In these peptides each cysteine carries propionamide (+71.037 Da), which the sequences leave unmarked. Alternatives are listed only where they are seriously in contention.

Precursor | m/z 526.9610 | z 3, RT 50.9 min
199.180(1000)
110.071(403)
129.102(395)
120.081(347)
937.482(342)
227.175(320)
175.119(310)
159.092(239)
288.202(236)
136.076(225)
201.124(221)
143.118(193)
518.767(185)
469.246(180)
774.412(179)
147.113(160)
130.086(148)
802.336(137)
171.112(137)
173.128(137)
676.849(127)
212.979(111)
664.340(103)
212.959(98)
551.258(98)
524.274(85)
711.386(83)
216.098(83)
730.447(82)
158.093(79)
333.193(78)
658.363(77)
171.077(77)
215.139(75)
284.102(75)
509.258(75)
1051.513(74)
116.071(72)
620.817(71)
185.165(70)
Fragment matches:
110.071 → imm(H)
129.102 → y(1)-H2O
130.086 → y(1)-NH3
143.118 → internal GL-CO
147.113 → y(1)
159.092 → imm(W)
171.112 → internal GL
173.128 → internal LS-CO
199.180 → a(2)
201.124 → internal LS
216.098 → internal TN
227.175 → b(2)
333.193 → y(2)
469.246 → y(8)^2
676.849 → y(12)^2
711.386 → y(6)
937.482 → y(8)
1051.513 → y(9)
Interpretation: LILSTNPEAHGLWK
Est. probability: 90%
PTMs: none
Molecular formula: C73H115N19O20
Mass error: +2.9 ppm
Matched intensity: 60%
Cleavages seen: 6 of 13
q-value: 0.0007
Source protein: Galectin-3-binding protein (LGALS3BP, A7E3W2)
Location: 174-187
Organism: Bos taurus
Stretches of unproven order: L3-T5, P7-E8, A9-L12

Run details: Sample origin: Bos taurus. Recorded for this sample: strain: German Holstein; material: kidney cortex and medulla; medium: total mixed ration, 15% crude protein. The digestion used trypsin. Run on Q Exactive HF.